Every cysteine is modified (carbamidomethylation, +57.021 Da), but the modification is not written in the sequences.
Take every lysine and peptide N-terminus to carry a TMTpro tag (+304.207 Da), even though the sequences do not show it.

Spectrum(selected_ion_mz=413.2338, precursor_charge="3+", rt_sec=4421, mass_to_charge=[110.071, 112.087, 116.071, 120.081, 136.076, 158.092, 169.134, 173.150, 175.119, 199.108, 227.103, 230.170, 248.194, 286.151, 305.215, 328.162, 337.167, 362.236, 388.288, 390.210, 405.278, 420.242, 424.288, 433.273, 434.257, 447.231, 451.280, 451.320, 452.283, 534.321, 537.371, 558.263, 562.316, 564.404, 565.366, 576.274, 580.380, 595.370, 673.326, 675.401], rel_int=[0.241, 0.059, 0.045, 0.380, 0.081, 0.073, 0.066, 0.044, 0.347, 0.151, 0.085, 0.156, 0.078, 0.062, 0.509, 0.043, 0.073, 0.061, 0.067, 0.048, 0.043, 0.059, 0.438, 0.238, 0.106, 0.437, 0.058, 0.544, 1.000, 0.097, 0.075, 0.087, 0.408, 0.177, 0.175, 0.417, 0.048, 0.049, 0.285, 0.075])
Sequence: FIPEGSQR
Assignment confidence: almost certain, 99%
Mods: only the fixed ones
Protein: Lysosomal acid glucosylceramidase (GBA1, P04062)
Protein's organism: Homo sapiens
Neutral mass: 1236.680 Da
Stretches of unproven order: S6-Q7
Peak identities: b(1) = 452.283; tag ion = 305.215; a(1) = 424.288; y(4) = 447.231; y(5) = 576.274; imm F = 120.081; y(1) = 175.119; y(6) = 673.326; b(2) = 565.366; int(PE-CO) = 199.108; y(5)-H2O = 558.263; int(PE) = 227.103; a(2) = 537.371; y(6)++ = 337.167; y(1)-NH3 = 158.092; y(2)-NH3 = 286.151; imm R-NH3 = 112.087; y(3) = 390.210; y(6)-H2O++ = 328.162

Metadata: The sample was taken from Homo sapiens. Protease used: trypsin. Instrument: Orbitrap Exploris 480 (fragmentation by HCD).